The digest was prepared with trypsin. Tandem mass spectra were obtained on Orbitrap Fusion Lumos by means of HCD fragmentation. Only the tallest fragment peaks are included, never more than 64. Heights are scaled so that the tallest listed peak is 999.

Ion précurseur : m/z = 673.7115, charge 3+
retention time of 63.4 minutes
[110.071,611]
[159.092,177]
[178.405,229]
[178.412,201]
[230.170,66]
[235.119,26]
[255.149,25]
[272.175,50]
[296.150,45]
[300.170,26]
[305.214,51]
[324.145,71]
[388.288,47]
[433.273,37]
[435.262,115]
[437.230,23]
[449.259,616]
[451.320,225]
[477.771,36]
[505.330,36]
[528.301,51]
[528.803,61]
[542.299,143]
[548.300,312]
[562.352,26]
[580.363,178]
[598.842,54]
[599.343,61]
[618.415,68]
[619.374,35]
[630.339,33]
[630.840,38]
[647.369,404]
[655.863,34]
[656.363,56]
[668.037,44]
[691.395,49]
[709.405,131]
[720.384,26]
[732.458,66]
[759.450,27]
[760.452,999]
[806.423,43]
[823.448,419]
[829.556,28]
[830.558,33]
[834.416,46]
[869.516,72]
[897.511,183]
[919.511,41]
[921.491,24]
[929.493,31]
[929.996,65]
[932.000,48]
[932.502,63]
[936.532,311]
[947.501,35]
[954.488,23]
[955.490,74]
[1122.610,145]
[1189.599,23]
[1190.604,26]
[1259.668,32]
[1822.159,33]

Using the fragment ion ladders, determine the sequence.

The precursor m/z of 673.7115 at charge 3+ translates to a neutral mass of 2018.113 Da.

y series from the C-terminal end, starting value H2O + H+ (19.018):
y1 451.320: +432.302 = K(+304.21)
y2 580.363: +129.043 = E
y3 709.405: +129.042 = E
y4 823.448: +114.043 = N
y5 936.532: +113.084 = L/I
y6 1122.610: +186.078 = W
y7 1259.668: +137.058 = H
Last y ion to whole peptide (MH+): 759.45 = a gap that this step does not resolve

Take a proton (1.007) as the start and read the b series from the N-terminus:
b1 433.273: +432.266 = Q with the terminal +304.21
b2 548.300: +115.027 = D
b3 647.369: +99.069 = V
b4 760.452: +113.083 = L/I
b5 897.511: +137.059 = H

So the match is (+304.21)-QDVLHWLNEEK(+304.21), and its mass works out to 2018.108 Da. The steps do not tell L from I, so the letters chosen there are not shown by the ladders.

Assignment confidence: very strong
Labelled peaks:
ion	m/z
imm(H)	110.071
imm(W)	159.092
int. WL-CO	272.175
int. HW-CO	296.150
int. WL	300.170
tag ion	305.214
int. HW	324.145
b1	433.273
int. LHW	437.230
b5^2+	449.259
y1	451.320
b6^2+	542.299
b2	548.300
y2-H2O	562.352
y2	580.363
b7^2+	598.842
b7^2+ iso1	599.343
a3	619.374
y7^2+	630.339
y7^2+ iso1	630.840
b3	647.369
b8^2+	655.863
prec-NH3^3+	668.037
y3-H2O	691.395
y3	709.405
b9^2+	720.384
a4	732.458
b4	760.452
y4-NH3	806.423
y4	823.448
a5	869.516
b5	897.511
y5-NH3	919.511
y5	936.532
y6	1122.610
y7	1259.668